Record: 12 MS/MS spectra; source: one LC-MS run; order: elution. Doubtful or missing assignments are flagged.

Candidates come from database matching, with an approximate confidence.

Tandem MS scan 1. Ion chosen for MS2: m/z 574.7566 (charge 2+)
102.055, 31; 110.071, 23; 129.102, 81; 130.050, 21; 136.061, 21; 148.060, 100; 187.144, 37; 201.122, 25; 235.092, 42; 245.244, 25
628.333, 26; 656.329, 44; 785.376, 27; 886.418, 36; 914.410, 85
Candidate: RAELGEEESE
Conf.: 90%
Bonds covered: 4 of 9
Source protein: Transmembrane protein 69 (AFUA_4G11550, Q4WQ47)
Location: 303-312
Precursor neutral mass: 1147.499 Da
Peak identities:
102.055,imm(E)
130.050,y1-H2O
148.060,y1
235.092,y2
656.329,b6
785.376,b7
886.418,a8
914.410,b8

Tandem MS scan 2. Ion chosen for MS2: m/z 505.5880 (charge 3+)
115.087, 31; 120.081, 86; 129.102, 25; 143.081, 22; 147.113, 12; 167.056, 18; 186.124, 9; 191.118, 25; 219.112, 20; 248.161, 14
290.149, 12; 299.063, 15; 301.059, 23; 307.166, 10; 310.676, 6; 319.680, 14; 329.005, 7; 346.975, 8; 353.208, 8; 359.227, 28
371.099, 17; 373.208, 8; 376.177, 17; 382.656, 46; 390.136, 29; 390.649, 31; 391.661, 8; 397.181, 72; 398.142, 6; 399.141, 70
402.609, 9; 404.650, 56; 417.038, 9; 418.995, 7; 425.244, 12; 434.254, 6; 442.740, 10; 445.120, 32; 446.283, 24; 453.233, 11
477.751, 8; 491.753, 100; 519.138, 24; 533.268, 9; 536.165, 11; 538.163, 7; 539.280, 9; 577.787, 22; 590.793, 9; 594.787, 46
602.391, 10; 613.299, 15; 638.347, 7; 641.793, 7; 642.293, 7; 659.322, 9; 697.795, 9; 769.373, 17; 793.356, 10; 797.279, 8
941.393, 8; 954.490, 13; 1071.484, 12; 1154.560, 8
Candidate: AAFAAEGKTEGYATK
Conf.: 99%
Bonds covered: 8 of 14
Source protein: 60S ribosomal protein L13 (AFUA_4G04460, Q4W9L9)
Location: 148-162
Precursor neutral mass: 1513.742 Da
Peak identities:
115.087,a2
120.081,imm(F)
129.102,y1-H2O
143.081,b2
147.113,y1
248.161,y2
290.149,b3
477.751,y9²⁺
533.268,y10-H2O²⁺
539.280,y5
577.787,y11²⁺
613.299,y12²⁺
769.373,y7
954.490,y9
1154.560,y11

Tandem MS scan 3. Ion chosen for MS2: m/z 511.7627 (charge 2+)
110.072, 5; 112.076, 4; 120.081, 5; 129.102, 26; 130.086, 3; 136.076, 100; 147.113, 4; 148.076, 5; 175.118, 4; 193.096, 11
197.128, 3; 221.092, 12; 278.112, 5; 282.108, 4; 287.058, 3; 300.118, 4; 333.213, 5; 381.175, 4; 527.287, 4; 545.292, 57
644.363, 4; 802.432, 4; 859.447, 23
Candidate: YGGTVPDSVK
Conf.: 99%
Bonds covered: 7 of 9
Source protein: Aspergillopepsin-1 (pepA, P41748)
Location: 58-67
Precursor neutral mass: 1021.511 Da
Peak identities:
129.102,y1-H2O
130.086,y1-NH3
136.076,imm(Y)
147.113,y1
193.096,a2
197.128,internal-VP
221.092,b2
278.112,b3
282.108,internal-PDS-H2O
300.118,internal-PDS
333.213,y3
527.287,y5-H2O
545.292,y5
644.363,y6
802.432,y8
859.447,y9

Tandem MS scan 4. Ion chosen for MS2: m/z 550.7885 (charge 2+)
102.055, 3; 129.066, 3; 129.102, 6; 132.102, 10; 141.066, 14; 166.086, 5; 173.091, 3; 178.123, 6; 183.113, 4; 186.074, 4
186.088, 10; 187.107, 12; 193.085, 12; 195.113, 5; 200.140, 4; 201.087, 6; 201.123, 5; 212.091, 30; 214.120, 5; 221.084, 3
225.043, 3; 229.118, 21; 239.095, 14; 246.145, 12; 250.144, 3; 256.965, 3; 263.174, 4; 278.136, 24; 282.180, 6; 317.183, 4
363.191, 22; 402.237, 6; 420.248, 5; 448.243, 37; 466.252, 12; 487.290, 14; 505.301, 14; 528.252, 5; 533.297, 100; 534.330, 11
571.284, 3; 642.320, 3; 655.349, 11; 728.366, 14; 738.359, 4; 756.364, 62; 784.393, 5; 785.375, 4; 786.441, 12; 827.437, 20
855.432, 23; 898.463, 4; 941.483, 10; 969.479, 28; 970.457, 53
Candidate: GGAEGRVEVNI
Conf.: 50%
Could also be: GGAEGRVEVNL 50%
The sequence fits with Ile and with Leu.
Precursor neutral mass: 1099.562 Da
Peak identities (top candidate):
102.055,imm(E)
132.102,y1
186.088,b3
229.118,y2-NH3
246.145,y2
528.252,b6
728.366,a8
738.359,b8-H2O
756.364,b8
786.441,y7
827.437,a9
855.432,b9
898.463,y8-NH3
941.483,a10
969.479,b10

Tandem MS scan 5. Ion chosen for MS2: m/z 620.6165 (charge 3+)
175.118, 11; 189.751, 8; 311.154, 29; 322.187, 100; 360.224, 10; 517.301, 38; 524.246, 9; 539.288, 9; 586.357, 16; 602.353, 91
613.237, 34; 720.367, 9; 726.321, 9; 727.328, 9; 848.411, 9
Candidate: NM[Oxidation]HDVIGNDGAVPSDFR
Conf.: 98%
Bonds covered: 7 of 16
Source protein: Thioredoxin reductase, putative (AFUA_5G03540, Q4WEM5)
Location: 67-83
Precursor neutral mass: 1858.828 Da
Peak identities:
175.118,y1
311.154,y5²⁺
322.187,y2
524.246,y4
613.237,b5
720.367,y6
726.321,b6

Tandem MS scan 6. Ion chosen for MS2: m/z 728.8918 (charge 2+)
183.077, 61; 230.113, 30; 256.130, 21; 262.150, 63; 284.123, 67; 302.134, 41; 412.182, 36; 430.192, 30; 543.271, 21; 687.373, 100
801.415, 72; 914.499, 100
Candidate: [Acetyl]-SATQLLNPKAESR
Conf.: 99%
Bonds covered: 6 of 12
Precursor neutral mass: 1455.769 Da
Peak identities:
183.077,b2-H2O
230.113,internal-TQ
262.150,y2
284.123,b3-H2O
302.134,b3
412.182,b4-H2O
430.192,b4
543.271,b5
687.373,y6
801.415,y7
914.499,y8

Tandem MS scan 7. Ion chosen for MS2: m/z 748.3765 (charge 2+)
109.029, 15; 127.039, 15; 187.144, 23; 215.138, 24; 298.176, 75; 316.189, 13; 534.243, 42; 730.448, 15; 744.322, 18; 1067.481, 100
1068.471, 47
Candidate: TLTIPPEYGYGER
Conf.: 90%
Bonds covered: 4 of 12
Source protein: FK506-binding protein 2 (fpr2, Q4WHX4)
Location: 94-106
Precursor neutral mass: 1494.738 Da
Peak identities:
187.144,a2
215.138,b2
298.176,b3-H2O
316.189,b3
534.243,y9²⁺
744.322,y6
1067.481,y9

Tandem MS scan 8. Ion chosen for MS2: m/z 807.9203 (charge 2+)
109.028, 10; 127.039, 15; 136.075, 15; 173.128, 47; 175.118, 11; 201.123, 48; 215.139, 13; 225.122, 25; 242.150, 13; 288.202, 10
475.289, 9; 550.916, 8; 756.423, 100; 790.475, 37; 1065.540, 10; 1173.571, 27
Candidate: SILQNSTDPEIELR
Conf.: 90%
Bonds covered: 5 of 13
Source protein: pyridoxal 5'-phosphate synthase (glutamine hydrolyzing) (AFUA_5G08090, Q4WUD7)
Location: 184-197
Precursor neutral mass: 1613.826 Da
Peak identities:
173.128,a2
175.118,y1
201.123,b2
242.150,internal-LQ
288.202,y2
756.423,y6
1173.571,y10

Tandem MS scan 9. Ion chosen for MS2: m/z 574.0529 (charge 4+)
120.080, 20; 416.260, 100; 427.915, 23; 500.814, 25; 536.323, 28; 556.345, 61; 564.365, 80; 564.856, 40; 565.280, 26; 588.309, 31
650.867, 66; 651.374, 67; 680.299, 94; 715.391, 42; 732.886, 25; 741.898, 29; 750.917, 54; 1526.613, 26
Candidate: GVHEEAGLAETGRVLSVGDGIAR
Conf.: 90%
Bonds covered: 6 of 22
Source protein: ATP synthase subunit alpha (AFUA_8G05320, Q4WC88)
Location: 64-86
Precursor neutral mass: 2292.182 Da
Peak identities:
416.260,y4
588.309,y6
650.867,y13²⁺
651.374,y13²⁺ isotope
680.299,b7
715.391,y14²⁺
741.898,y15-H2O²⁺
750.917,y15²⁺

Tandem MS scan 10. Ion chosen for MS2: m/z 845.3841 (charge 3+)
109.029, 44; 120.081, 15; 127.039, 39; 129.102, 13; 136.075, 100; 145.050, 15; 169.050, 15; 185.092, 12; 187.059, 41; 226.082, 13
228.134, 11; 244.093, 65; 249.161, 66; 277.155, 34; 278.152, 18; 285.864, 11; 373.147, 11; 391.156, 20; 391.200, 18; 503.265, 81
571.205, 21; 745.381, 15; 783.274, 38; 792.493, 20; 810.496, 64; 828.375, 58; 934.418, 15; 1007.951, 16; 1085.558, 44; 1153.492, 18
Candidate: YLNEFPDPDENDPKDLEPQMK
Conf.: 90%
Bonds covered: 9 of 20
Source protein: Peptidyl-prolyl cis-trans isomerase D (cpr6, Q4WIF3)
Location: 249-269
Precursor neutral mass: 2533.130 Da
Peak identities:
120.081,imm(F)
129.102,y1-H2O
136.075,imm(Y)
226.082,internal-NE-H2O
228.134,internal-LN
244.093,internal-NE
249.161,a2
277.155,b2
278.152,y2
373.147,internal-NEF-H2O
391.156,internal-NEF
391.200,b3
503.265,y4
745.381,y6
828.375,y14²⁺
934.418,y16²⁺
1007.951,y17²⁺
1085.558,y9

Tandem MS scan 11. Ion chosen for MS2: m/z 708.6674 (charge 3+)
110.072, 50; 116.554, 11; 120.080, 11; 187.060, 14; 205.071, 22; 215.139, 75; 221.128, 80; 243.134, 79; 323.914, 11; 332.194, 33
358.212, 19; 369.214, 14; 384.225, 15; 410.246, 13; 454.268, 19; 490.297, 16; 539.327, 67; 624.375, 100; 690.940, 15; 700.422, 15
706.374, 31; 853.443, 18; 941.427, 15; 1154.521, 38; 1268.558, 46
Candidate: IEIESFHNGEDFSETLTR
Conf.: 90%
Bonds covered: 6 of 17
Source protein: Endoplasmic reticulum chaperone BiP (AFUA_2G04620, Q4WHP9)
Location: 326-343
Precursor neutral mass: 2122.980 Da
Peak identities:
110.072,imm(H)
120.080,imm(F)
215.139,a2
243.134,b2
490.297,y4
706.374,y6
853.443,y7
941.427,y16²⁺
1154.521,y10
1268.558,y11

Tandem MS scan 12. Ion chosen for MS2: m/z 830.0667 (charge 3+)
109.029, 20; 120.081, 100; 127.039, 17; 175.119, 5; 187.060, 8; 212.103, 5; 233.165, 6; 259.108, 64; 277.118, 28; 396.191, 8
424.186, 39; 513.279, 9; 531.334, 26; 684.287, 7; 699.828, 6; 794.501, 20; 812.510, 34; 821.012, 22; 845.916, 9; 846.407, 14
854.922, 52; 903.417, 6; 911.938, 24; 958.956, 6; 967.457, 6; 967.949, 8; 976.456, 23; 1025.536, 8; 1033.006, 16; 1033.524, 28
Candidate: [Acetyl]-SFFIENPNVGNSDHLEDSRIR
Conf.: 90%
Bonds covered: 9 of 20
Source protein: Phospho-2-dehydro-3-deoxyheptonate aldolase (AFUA_1G02110, Q4WKK9)
Location: 2-22
Precursor neutral mass: 2487.178 Da
Peak identities:
120.081,imm(F)
175.119,y1
212.103,internal-NP
259.108,b2-H2O
277.118,b2
396.191,a3
424.186,b3
513.279,y8²⁺
531.334,y4
699.828,y12²⁺
845.916,y15-H2O²⁺
846.407,y15-NH3²⁺
854.922,y15²⁺
903.417,y16-NH3²⁺
911.938,y16²⁺
967.457,y17-H2O²⁺
967.949,y17-NH3²⁺
976.456,y17²⁺
1025.536,y8
1033.006,y18²⁺

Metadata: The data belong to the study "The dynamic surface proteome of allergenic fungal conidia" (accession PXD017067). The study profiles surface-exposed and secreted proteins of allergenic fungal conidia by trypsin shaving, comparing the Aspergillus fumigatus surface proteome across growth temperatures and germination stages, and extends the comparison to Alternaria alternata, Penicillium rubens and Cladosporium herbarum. Proteins were cut into peptides with trypsin. The instrument in this experiment was Q Exactive.